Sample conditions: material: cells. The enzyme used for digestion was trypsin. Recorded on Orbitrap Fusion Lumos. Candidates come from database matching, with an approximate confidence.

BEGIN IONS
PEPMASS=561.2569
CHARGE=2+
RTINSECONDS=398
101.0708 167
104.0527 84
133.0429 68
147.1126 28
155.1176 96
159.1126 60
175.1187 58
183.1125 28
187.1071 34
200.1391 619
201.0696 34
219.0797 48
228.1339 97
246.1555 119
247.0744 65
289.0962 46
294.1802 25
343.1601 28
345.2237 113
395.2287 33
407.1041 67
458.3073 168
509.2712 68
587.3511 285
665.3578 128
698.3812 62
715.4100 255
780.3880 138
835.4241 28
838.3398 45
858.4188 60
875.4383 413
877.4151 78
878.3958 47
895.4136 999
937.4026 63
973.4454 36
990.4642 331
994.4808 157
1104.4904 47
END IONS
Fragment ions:
  101.0708 imm Q
  104.0527 imm M
  133.0429 imm C(cam)
  175.1187 y1
  219.0797 a2
  246.1555 y2
  247.0744 b2
  289.0962 internal C(cam)Q
  294.1802 y5 2+
  345.2237 y3
  407.1041 b3
  458.3073 y4
  587.3511 y5
  698.3812 y6-NH3
  715.4100 y6
  858.4188 y7-NH3
  875.4383 y7
  973.4454 y8-NH3
  990.4642 y8
Peptide: MDC(cam)QELVAR [confident, 99%]
Chemical formula: C44H76N14O16S2; Precursor mass error: -1.1 ppm; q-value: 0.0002; Precursor neutral mass: 1120.499 Da